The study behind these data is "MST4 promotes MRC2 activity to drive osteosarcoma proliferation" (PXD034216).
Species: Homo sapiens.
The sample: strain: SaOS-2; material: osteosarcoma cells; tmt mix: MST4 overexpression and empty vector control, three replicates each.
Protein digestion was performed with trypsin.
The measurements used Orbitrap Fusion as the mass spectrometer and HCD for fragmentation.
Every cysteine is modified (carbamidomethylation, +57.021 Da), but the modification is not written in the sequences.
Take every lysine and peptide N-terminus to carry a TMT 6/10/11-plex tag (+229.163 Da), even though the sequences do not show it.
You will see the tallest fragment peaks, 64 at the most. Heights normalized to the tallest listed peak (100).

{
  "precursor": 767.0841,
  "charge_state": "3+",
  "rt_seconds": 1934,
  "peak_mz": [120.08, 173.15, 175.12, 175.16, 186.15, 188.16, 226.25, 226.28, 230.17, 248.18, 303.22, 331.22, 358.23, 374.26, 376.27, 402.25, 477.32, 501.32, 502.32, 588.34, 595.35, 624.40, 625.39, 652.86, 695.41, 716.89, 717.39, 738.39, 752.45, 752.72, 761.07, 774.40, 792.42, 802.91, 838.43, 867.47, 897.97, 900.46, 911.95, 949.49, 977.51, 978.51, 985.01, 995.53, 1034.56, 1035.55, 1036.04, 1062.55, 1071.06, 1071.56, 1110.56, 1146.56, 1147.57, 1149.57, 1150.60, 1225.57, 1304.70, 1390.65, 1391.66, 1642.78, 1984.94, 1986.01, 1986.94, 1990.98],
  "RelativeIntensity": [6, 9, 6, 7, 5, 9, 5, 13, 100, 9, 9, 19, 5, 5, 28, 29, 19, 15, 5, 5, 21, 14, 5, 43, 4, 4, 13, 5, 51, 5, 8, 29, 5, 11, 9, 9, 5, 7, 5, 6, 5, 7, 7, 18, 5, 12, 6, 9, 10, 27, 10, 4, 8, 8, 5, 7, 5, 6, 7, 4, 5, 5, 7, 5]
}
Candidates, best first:
1) TAVSEKDDQDGAFTK (prob. 99%)
Modifications: only the fixed ones
Molecular formula: C91[13C]12H166N21[15N]3O34
Calculated mass: 2298.2312 Da
Precursor mass error: -0.3 ppm
Explained intensity: 67%
Backbone bonds with an ion: 13 of 14
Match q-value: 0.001
Protein match: Bleomycin hydrolase (BLMH, Q13867)
Order not fixed by the main ion series: S4-E5
Marked peaks:
120.08 Imm-F
230.17 tag ion
303.22 a1
331.22 b1
374.26 a2
376.27 y1
402.25 b2
477.32 y2
501.32 b3
595.35 b7^2+
624.40 y3
652.86 b8^2+
716.89 b9^2+
717.39 b5
752.45 y5
761.07 prec-H2O^3+
774.40 b10^2+
802.91 b11^2+
838.43 b12^2+
867.47 y6
911.95 b13^2+
949.49 y13^2+
977.51 y7-H2O
978.51 y7-NH3
985.01 y14^2+
995.53 y7
1110.56 y8
1225.57 y9
1304.70 b8